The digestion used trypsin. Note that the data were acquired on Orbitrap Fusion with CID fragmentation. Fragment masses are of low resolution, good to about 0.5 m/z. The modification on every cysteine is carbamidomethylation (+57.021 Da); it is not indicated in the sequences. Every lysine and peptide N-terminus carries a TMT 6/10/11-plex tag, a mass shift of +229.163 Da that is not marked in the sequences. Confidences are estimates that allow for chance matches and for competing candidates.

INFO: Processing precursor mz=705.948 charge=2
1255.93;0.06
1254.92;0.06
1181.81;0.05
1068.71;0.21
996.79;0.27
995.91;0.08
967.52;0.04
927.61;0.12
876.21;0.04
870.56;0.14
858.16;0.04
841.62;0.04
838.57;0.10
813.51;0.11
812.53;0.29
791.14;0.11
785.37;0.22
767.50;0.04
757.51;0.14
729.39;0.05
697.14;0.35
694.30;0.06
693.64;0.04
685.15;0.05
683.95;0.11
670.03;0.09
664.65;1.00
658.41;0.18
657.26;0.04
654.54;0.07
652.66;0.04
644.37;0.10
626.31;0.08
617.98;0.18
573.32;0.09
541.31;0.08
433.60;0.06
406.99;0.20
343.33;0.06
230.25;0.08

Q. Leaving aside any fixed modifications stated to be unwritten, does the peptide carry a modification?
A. None.

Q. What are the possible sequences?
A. LTEAILGPIVR (near certain, 99%)

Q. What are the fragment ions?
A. 541.31 y5, 654.54 y6, 767.50 y7, 838.57 y8, 967.52 y9, 1068.71 y10, 343.33 b1, 573.32 b3, 644.37 b4, 757.51 b5, 870.56 b6, 927.61 b7, 626.31 b4-H2O, 697.14 precursor-H2O++

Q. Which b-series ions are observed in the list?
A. b1, b3, b4, b5, b6 and b7.